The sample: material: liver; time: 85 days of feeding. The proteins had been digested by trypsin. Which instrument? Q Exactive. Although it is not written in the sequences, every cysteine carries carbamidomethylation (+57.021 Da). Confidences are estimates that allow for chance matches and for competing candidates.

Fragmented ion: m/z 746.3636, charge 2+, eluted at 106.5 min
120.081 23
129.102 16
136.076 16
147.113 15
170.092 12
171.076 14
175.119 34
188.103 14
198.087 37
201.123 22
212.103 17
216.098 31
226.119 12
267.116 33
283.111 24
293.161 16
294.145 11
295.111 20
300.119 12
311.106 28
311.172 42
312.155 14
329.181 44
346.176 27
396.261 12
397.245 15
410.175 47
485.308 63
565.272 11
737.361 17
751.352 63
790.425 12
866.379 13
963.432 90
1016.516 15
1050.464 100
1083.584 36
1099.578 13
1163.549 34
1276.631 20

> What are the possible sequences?
QSLISPDWNFER (prob. 99%)

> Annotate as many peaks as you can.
{"F immonium": 120.08, "y1": 175.12, "a2": 188.10, "b2-18": 198.09, "int(SL)": 201.12, "b2": 216.10, "int(SPD)": 300.12, "b3-18": 311.17, "b3-17": 312.16, "b3": 329.18, "y4": 565.27, "precursor-18(2+)": 737.36, "y5": 751.35, "y6": 866.38, "y7": 963.43, "y8": 1050.46, "y9": 1163.55, "y10": 1276.63}

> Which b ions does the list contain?
b2 and b3.

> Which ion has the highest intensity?
The peak at m/z 1050.464 belongs to y8, i.e. the last 8 residues (SPDWNFER), charge 1+.

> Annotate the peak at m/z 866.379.
Peak at m/z 866.379, assigned y6: the last 6 residues (DWNFER), charge 1+.